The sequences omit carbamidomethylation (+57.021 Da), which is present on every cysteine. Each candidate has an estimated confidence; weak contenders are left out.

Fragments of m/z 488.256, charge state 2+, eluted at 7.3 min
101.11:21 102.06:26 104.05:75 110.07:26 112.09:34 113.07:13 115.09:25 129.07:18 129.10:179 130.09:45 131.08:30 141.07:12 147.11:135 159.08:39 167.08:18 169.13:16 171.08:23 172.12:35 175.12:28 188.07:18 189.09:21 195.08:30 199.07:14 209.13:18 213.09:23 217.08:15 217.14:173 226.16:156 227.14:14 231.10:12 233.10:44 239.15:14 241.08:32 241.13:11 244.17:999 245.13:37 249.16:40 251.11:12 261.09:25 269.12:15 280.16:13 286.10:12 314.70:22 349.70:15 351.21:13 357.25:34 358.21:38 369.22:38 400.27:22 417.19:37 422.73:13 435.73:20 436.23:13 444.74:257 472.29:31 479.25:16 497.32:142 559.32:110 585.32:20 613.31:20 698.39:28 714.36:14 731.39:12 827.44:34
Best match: MERPVTRS
Confidence: highly likely
Backbone bonds with an ion: 5 of 7; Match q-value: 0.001; Protein match: Protein S100-A14 (S100a14, Q9D2Q8); Species: Mus musculus
Labelled peaks:
101.11 21 ?
102.06 26 imm E
104.05 75 imm M
110.07 26 ?
112.09 34 imm R-NH3
113.07 13 ?
115.09 25 ?
129.07 18 ?
129.10 179 ?
130.09 45 ?
131.08 30 ?
141.07 12 ?
147.11 135 ?
159.08 39 ?
167.08 18 ?
169.13 16 ?
171.08 23 ?
172.12 35 ?
175.12 28 ?
188.07 18 ?
189.09 21 ?
195.08 30 ?
199.07 14 ?
209.13 18 ?
213.09 23 ?
217.08 15 ?
217.14 173 ?
226.16 156 ?
227.14 14 ?
231.10 12 ?
233.10 44 a2
239.15 14 ?
241.08 32 ?
241.13 11 ?
244.17 999 ?
245.13 37 ?
249.16 40 ?
251.11 12 ?
261.09 25 b2
269.12 15 ?
280.16 13 y5 2+
286.10 12 ?
314.70 22 ?
349.70 15 y6-NH3 2+
351.21 13 ?
357.25 34 ?
358.21 38 y6 2+
369.22 38 ?
400.27 22 ?
417.19 37 b3
422.73 13 ?
435.73 20 b7 2+
436.23 13 ?
444.74 257 ?
472.29 31 ?
479.25 16 prec-H2O 2+
497.32 142 ?
559.32 110 y5
585.32 20 a5
613.31 20 b5
698.39 28 y6-NH3
714.36 14 b6
731.39 12 ?
827.44 34 y7-NH3

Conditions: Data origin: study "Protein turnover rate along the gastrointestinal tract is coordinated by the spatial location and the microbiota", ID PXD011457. Species sampled: Mus musculus. Digestion enzyme: trypsin. Fragmentation method: HCD.